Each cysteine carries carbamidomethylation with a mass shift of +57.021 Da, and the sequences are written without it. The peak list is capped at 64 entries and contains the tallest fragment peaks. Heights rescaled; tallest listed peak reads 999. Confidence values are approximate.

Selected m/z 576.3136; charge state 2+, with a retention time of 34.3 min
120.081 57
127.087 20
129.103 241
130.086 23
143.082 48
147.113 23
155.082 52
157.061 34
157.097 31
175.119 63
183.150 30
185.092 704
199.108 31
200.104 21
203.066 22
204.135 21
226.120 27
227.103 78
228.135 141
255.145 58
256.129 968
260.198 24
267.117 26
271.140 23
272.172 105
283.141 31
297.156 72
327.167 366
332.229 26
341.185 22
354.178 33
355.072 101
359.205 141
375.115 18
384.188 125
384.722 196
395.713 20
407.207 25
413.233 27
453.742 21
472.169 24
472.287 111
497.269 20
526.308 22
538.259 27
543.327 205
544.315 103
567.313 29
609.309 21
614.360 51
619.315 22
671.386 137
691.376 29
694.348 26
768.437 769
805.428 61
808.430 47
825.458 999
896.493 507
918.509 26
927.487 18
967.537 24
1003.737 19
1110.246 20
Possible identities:
1) (ac)-AAAAGPGAALSPR - secure, 99%
Calculated monoisotopic mass: 1150.6095 Da
Mass error: +2.8 ppm
Share of listed intensity explained: 83%
Bonds covered: 11 of 12
From protein: PHD finger protein 10 (PHF10, Q8WUB8)
Species: Homo sapiens
Precursor neutral mass: 1150.613 Da
Order not shown by the fragments: A1-A2
Annotation: y1 (175.119), y2 (272.172), y3 (359.205), y4 (472.287), y5 (543.327), y6 (614.360), y7 (671.386), y8 (768.437), y8^2 (384.722), y9 (825.458), y9^2 (413.233), y10 (896.493), y11 (967.537), b2 (185.092), b3 (256.129), b4 (327.167), b5 (384.188), b7 (538.259), y2-NH3 (255.145), y9-NH3 (808.430), a2 (157.097), a3 (228.135), p-H2O^2 (567.313), GP-CO internal (127.087), AA internal (143.082), GP internal (155.082), AAG internal (200.104), AGP internal (226.120), AAAG internal (271.140), AGPG internal (283.141), AAGP internal (297.156), PGAALS internal (497.269)

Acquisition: The biological source of the sample is Homo sapiens. Cleavage enzyme: trypsin. Note that fragmentation was by HCD.